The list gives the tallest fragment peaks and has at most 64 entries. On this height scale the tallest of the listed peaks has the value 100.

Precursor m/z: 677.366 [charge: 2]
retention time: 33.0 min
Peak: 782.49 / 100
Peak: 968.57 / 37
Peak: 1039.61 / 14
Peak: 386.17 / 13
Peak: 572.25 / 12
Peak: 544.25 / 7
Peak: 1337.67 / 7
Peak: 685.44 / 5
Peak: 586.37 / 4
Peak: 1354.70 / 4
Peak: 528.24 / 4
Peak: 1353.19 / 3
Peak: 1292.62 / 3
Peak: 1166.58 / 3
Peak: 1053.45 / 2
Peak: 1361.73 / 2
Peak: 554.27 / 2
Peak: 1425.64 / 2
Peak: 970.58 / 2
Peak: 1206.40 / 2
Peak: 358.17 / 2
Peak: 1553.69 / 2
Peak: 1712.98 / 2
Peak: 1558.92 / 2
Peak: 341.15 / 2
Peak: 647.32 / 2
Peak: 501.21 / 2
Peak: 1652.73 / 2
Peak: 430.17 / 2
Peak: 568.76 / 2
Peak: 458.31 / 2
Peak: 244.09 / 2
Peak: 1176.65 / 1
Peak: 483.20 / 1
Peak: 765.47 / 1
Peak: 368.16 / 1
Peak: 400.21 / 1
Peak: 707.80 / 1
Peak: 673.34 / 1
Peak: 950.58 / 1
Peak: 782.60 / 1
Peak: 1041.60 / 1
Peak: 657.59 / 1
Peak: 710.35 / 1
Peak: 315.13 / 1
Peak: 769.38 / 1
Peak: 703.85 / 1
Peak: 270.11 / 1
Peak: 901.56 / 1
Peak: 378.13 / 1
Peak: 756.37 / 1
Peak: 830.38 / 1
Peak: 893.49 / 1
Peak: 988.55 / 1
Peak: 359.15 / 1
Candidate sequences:
  GDAAAWPVQGLIR, probability 99%
Modifications: none | Elemental formula: C61H96N18O17 | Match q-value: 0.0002 | Precursor neutral mass: 1352.717 Da | Specificity: one end was not made by the enzyme | Residues the ladder does not order: G1-A3, G10-R13
Explained peaks: b3+ 244.09, b4+ 315.13, b5-H2O+ 368.16, b5+ 386.17, y4+ 458.31, a6+ 544.25, b6+ 572.25, y5+ 586.37, y6+ 685.44, y7-NH3+ 765.47, y7+ 782.49, y8+ 968.57, y9+ 1039.61

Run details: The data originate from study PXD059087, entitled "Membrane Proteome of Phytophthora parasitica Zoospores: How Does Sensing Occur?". This one is from Phytophthora nicotianae. Experimental condition: material: zoospore flagella membrane fraction; time: zoospore stage; medium: V8 liquid medium, then 2% water agar for 7 days, zoospores released in water; extract: membrane-enriched (Mem-PER), SDS-PAGE gel band in-gel tryptic digest. enzyme=trypsin. Data acquired on timsTOF Pro.